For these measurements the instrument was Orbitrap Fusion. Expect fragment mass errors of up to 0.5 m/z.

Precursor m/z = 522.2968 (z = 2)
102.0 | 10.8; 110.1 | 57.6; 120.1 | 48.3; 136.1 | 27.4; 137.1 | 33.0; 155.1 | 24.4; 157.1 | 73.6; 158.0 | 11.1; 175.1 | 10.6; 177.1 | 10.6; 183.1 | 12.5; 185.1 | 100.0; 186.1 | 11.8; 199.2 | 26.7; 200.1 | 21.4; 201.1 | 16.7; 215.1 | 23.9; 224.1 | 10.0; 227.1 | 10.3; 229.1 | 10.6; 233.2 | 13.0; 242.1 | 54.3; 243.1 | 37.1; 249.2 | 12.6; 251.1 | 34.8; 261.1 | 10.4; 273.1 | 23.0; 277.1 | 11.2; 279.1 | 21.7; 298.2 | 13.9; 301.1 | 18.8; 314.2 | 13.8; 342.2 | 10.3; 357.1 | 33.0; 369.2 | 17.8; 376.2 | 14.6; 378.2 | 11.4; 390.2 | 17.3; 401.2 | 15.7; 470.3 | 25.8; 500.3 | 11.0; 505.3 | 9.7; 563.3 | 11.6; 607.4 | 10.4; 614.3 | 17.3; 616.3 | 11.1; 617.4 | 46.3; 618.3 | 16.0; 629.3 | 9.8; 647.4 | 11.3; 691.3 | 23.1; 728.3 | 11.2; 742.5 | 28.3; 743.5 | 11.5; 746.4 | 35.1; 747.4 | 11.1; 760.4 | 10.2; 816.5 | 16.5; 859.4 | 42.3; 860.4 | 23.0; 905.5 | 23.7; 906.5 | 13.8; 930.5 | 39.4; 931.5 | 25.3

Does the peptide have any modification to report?
Yes. Mods: a heavy SILAC label on K9.

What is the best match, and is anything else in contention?
IALEFLDSK(+8.01) - 99%

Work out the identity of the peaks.
120.1 F immonium | 137.1 y1-H2O | 155.1 y1 | 157.1 a2 | 185.1 b2 | 224.1 y2-H2O | 242.1 y2 | 298.2 b3 | 357.1 y3 | 470.3 y4 | 617.4 y5 | 618.3 y5 13C | 728.3 y6-H2O | 746.4 y6 | 747.4 y6 13C | 859.4 y7 | 860.4 y7 13C | 930.5 y8 | 931.5 y8 13C

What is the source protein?
FAST kinase domain-containing protein 1, mitochondrial (FASTKD1, Q53R41), residues 777 to 785.

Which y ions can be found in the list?
y1, y2, y3, y4, y5, y6, y7 and y8.

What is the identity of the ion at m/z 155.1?
The peak at m/z 155.1 is assigned to y1, which represents the last residue (K), charge 1+.

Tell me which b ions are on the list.
b2 and b3.